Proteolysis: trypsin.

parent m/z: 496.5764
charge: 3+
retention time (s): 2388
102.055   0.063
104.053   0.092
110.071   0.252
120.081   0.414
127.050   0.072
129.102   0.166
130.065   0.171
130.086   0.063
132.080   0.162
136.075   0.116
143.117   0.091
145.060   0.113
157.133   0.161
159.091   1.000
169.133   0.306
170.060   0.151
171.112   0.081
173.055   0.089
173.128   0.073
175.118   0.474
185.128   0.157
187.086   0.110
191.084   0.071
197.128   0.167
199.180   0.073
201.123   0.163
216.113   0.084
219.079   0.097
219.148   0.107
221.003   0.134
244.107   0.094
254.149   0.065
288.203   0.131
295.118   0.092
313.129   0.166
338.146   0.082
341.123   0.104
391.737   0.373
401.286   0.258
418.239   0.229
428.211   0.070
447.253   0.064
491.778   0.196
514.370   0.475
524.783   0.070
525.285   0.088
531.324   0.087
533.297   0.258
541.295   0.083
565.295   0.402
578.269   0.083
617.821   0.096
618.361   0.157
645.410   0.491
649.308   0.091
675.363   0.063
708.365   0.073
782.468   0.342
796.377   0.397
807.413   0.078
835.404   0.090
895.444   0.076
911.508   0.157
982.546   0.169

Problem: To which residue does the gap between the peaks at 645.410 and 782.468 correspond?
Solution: For a gap of 137.058, the match is histidine (H), with residue mass 137.059.

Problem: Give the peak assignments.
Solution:
175.118	y1
288.203	y2
401.286	y3
514.370	y4
645.410	y5
782.468	y6
391.737	y6++
911.508	y7
982.546	y8
491.778	y8++
565.295	y9++
173.055	b2
447.253	y7-H2O++
533.297	y9-CH4SO++
341.123	b3-H2O
145.060	a2
191.084	internal M(+15.99)A-CO
216.113	internal GW-CO
219.079	internal M(+15.99)A
244.107	internal GW
338.146	internal AEH
102.055	E immonium
104.053	M immonium
110.071	H immonium
159.091	W immonium

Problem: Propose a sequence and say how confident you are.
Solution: DGWM(+15.99)AEHMLILR
Confidence in the match: 0.99
Alternatives: none

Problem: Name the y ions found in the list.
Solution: y1, y2, y3, y4, y5, y6, y7, y8 and y9.

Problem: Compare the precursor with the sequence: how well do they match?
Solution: The expected m/z is 496.5760, making the error +0.9 ppm.